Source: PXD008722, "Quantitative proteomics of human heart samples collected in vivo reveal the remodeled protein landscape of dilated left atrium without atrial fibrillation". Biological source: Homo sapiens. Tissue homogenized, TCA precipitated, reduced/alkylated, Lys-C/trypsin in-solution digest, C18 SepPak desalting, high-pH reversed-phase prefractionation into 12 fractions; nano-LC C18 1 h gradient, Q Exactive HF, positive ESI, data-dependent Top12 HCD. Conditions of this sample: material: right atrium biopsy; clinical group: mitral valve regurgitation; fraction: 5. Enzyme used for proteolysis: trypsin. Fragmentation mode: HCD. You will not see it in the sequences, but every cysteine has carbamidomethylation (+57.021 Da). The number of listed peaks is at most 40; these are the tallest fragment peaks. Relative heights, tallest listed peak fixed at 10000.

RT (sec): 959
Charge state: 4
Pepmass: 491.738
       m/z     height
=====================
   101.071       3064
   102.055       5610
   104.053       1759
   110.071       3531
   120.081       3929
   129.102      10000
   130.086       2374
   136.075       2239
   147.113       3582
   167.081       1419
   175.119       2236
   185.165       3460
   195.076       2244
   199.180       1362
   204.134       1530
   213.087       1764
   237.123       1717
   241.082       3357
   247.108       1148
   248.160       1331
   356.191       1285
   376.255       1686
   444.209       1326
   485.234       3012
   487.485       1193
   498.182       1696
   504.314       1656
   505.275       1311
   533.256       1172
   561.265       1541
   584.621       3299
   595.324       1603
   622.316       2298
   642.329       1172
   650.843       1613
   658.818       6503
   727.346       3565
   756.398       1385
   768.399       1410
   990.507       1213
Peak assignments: 147.113 -> y1 +K | 248.160 -> y2 +T | 376.255 -> y3 +K | 504.314 -> y4 +Q | 990.507 -> y8 | 595.324 -> y10^2+ +AK | 129.102 -> y1-H2O | 130.086 -> y1-NH3 | 650.843 -> y11-NH3^2+ | 241.082 -> b2-NH3 | 498.182 -> b4-H2O | 101.071 -> a1 | 487.485 -> p-NH3^4+ | 444.209 -> int AKED | 102.055 -> imm E | 104.053 -> imm M
Ranking:
1. QEEEMQAKEDELQKTK: highly likely
PTMs: none
Elemental formula: C80H134N22O33S
Measured neutral mass: 1962.923 Da